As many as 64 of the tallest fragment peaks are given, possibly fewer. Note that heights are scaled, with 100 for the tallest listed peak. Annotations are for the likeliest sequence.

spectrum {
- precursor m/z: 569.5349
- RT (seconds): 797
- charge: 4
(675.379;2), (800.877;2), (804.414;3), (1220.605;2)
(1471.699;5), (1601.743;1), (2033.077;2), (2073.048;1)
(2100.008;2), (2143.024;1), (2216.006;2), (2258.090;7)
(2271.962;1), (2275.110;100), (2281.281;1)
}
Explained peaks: 675.379: y6; 804.414: y7 +E; 1220.605: y11; 1471.699: b12; 800.877: b13++ +E; 2143.024: y18-H2O; 2275.110: precursor
Sequence: NEREREIQSITDESRGSIR
Estimated confidence: tentative
Competing matches: n/a

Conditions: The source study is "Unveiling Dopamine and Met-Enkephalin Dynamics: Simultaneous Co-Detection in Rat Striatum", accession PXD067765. The sample material stems from Rattus norvegicus. Experimental condition: material: striatal slice releasate; extract: C18 microbead capture. Data were acquired on peptides that had not been treated with a protease. Measured on timsTOF Pro 2.